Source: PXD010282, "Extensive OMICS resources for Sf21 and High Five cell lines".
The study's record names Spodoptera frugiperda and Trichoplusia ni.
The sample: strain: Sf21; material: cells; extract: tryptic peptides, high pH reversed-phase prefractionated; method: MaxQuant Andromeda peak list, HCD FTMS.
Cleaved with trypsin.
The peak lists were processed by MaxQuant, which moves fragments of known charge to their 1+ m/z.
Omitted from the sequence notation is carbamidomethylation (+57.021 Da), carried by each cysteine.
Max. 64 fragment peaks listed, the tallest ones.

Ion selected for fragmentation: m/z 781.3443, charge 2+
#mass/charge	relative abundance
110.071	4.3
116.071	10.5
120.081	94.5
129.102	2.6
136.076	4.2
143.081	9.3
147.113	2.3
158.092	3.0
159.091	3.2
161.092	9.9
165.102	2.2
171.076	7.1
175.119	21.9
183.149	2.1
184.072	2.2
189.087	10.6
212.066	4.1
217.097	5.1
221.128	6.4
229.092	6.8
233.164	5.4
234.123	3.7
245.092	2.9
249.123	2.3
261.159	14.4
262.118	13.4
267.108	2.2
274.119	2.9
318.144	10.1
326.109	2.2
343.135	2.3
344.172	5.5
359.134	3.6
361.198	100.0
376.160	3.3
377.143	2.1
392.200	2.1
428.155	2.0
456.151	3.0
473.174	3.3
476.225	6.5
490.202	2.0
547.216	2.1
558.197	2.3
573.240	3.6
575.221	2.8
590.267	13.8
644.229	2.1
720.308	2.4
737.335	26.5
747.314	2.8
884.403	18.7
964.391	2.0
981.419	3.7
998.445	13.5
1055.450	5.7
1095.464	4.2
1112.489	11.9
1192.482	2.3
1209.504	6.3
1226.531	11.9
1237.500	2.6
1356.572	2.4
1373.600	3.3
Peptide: STFNNNFFNDWR
Match probability: 99%
Modifications: none
Chemical formula: C71H92N20O21
Theoretical neutral mass: 1560.6746 Da
Precursor error: -0.3 ppm
Share of listed intensity explained: 79%
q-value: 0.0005
From protein: DNA topoisomerase I (LOC118273729, A0A2H1WTL6)
Precursor neutral mass: 1560.674 Da
Stretches of unproven order: S1-T2
Peaks accounted for:
120.081	imm F
158.092	y1-NH3+
159.091	imm W
161.092	a2+
171.076	b2-H2O+
175.119	y1+
189.087	b2+
221.128	internal-TF-CO
229.092	internal-NN
234.123	internal-FN-CO
249.123	internal-TF
262.118	internal-FN
318.144	b3-H2O+
343.135	internal-NNN
344.172	y2-NH3+
361.198	y2+
376.160	internal-FNN
377.143	internal-FND
476.225	y3+
490.202	internal-FNNN
547.216	b5-NH3+
573.240	y4-NH3+
590.267	y4+
720.308	y5-NH3+
737.335	y5+
884.403	y6+
981.419	y7-NH3+
998.445	y7+
1095.464	y8-NH3+
1112.489	y8+
1209.504	y9-NH3+
1226.531	y9+
1356.572	y10-NH3+
1373.600	y10+